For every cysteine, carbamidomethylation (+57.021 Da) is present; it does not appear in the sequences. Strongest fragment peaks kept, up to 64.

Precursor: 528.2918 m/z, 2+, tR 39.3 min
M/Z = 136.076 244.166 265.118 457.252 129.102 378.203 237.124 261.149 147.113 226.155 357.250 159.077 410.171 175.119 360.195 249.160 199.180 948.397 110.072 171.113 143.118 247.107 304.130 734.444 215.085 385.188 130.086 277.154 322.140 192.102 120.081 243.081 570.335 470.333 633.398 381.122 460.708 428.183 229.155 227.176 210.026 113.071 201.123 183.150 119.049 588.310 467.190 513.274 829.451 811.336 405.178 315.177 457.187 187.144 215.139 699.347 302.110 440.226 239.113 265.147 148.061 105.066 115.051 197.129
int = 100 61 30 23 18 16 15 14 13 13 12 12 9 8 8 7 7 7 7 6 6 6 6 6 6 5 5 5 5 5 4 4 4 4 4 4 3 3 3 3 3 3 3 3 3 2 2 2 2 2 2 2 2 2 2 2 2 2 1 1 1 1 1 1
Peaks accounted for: 147.113 [y1+]; 244.166 [y2+]; 357.250 [y3+]; 470.333 [y4+]; 633.398 [y5+]; 734.444 [y6+]; 159.077 [b2+]; 322.140 [b3+]; 129.102 [y1-H2O+]; 130.086 [y1-NH3+]; 226.155 [y2-H2O+]; 304.130 [b3-H2O+]; 405.178 [b4-H2O+]; 199.180 [internal IL-CO]; 227.176 [internal IL]; 237.124 [internal YT-CO]; 247.107 [internal YT-H2O]; 249.160 [internal YI-CO]; 265.118 [internal YT]; 277.154 [internal YI]; 360.195 [internal TYI-H2O]; 378.203 [internal TYI]; 410.171 [internal YTY-H2O]; 428.183 [internal YTY]; 136.076 [imm. Y]
Shortlist:
#1 TGYTYILPK, 0.99
Modifications: none
Molecular formula: C51H78N10O14
Monoisotopic mass: 1054.5699 Da
Precursor error: -0.8 ppm
Bonds covered: 7 of 8
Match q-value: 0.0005
Protein match: Pre-mRNA-processing-splicing factor 8 (Prpf8, Q99PV0)
Protein's organism: Mus musculus
Order taken from the database: T1-G2

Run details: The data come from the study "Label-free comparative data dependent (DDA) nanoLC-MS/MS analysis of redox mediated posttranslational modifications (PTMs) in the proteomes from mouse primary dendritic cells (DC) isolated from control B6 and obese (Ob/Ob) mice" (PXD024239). Material from Mus musculus was analysed. The proteins had been digested by trypsin. Acquired on Q Exactive HF.